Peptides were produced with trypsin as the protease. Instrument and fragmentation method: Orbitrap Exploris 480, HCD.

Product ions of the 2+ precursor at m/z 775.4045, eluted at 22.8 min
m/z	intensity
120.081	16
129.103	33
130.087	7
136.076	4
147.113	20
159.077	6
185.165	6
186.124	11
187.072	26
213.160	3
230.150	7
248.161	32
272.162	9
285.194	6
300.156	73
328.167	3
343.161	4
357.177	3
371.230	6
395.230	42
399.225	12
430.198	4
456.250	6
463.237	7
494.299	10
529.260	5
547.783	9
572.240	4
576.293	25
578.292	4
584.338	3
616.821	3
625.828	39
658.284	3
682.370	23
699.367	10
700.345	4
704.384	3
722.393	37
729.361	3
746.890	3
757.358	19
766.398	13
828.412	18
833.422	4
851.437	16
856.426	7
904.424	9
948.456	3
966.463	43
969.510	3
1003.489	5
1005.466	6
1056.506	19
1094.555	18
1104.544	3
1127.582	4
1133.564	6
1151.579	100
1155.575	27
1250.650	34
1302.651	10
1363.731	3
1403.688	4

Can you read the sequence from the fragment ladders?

Converting the precursor at m/z 775.4045 (2+) to neutral mass gives 1548.794 Da.

With water plus a proton (19.018) as the starting point, the y ladder from the C-terminus reads:
y1 147.113: +128.095 = K
y2 248.161: +101.048 = T
y3 395.230: +147.069 = F
y4 494.299: +99.069 = V
y6 722.393: +228.094 = a gap consistent with D + L/I, or E + V, or M + P, or N + N
y7 851.437: +129.044 = E
y8 966.463: +115.026 = D
y9 1094.555: +128.092 = K
y10 1151.579: +57.024 = G
y11 1250.650: +99.071 = V
y12 1363.731: +113.081 = L/I
Taking the last y ion from MH+ leaves 186.07 = a gap consistent with W, or A + D, or E + G

With a proton (1.007) as the starting point, the b ladder from the N-terminus reads:
b(n) 187.072: +186.065 = a gap consistent with W, or A + D, or E + G
b(n) 300.156: +113.084 = L/I
b(n) 399.225: +99.069 = V
b(n) 456.250: +57.025 = G
b(n) 584.338: +128.088 = K
b(n) 699.367: +115.029 = D
b(n) 828.412: +129.045 = E
b(n) 1056.506: +228.094 = a gap consistent with D + L/I, or E + V, or M + P, or N + N
b(n) 1155.575: +99.069 = V
b(n) 1302.651: +147.076 = F
b(n) 1403.688: +101.037 = T
How far from the last b ion to MH+ minus water? 128.10 = K

From these steps alone: <gap 186.065>LVGKDE<gap 228.094>VFTK. I and L are not distinguished.

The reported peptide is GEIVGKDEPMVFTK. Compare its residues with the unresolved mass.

GE weighs 186.064, for the gap of 186.065.
PM weighs 228.093, for the gap of 228.094.
The whole peptide comes to 1548.786 Da, against 1548.794 measured.

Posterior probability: 0.99
Annotated peaks: 120.08 -> immonium F | 129.10 -> y1-H2O | 130.09 -> y1-NH3 | 147.11 -> y1 | 159.08 -> a2 | 185.17 -> IV-CO internal | 186.12 -> GK internal | 187.07 -> b2 | 213.16 -> IV internal | 230.15 -> y2-H2O | 248.16 -> y2 | 272.16 -> a3 | 285.19 -> VGK internal | 300.16 -> b3 | 328.17 -> PMV internal | 371.23 -> a4 | 395.23 -> y3 | 399.23 -> b4 | 456.25 -> b5 | 463.24 -> b9++ | 494.30 -> y4 | 547.78 -> y9++ | 576.29 -> y10++ | 578.29 -> b11++ | 584.34 -> b6 | 616.82 -> y11-H2O++ | 625.83 -> y11++ | 682.37 -> y12++ | 699.37 -> b7 | 704.38 -> y6-H2O | 722.39 -> y6 | 746.89 -> y13++ | 766.40 -> prec-H2O++ | 828.41 -> b8 | 833.42 -> y7-H2O | 851.44 -> y7 | 948.46 -> y8-H2O | 966.46 -> y8 | 1056.51 -> b10 | 1094.56 -> y9 | 1127.58 -> a11 | 1133.56 -> y10-H2O | 1151.58 -> y10 | 1155.58 -> b11 | 1250.65 -> y11 | 1302.65 -> b12 | 1363.73 -> y12 | 1403.69 -> b13